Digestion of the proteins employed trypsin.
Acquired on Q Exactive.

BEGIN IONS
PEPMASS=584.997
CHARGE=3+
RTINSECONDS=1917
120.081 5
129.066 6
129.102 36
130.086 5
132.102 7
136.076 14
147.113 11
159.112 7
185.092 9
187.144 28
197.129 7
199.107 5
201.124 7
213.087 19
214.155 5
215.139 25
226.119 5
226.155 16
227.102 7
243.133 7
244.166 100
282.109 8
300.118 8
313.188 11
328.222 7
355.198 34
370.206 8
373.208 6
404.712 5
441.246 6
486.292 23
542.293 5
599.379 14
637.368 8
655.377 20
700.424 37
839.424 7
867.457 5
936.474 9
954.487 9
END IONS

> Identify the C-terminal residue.
K, lysine.

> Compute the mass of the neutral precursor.
1751.969 Da, i.e. (m/z − 1.00728) × 3.

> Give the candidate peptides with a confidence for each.
1. AGPSKTLPDSVTIIEPK	99%

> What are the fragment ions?
129.066	b2+
129.102	y1-H2O+
130.086	y1-NH3+
147.113	y1+
185.092	int. PS
187.144	int. TL-CO
197.129	int. TL-H2O
199.107	int. EP-CO
201.124	int. VT
213.087	int. PD
215.139	int. TL
226.119	b3+
226.155	y2-H2O+
227.102	int. EP
243.133	int. IE
244.166	y2+
282.109	int. PDS-H2O
300.118	int. PDS
313.188	int. PSK
328.222	int. TII
355.198	y3-H2O+
370.206	int. GPSK
373.208	y3+
441.246	b5+
486.292	y4+
542.293	b6+
599.379	y5+
637.368	b7-H2O+
655.377	b7+
700.424	y6+
867.457	b9+
936.474	b10-H2O+
954.487	b10+

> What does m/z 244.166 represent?
m/z 244.166, ion y2+, the last 2 residues (PK), charge 1+.

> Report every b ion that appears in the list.
b2, b3, b5, b6, b7, b9 and b10.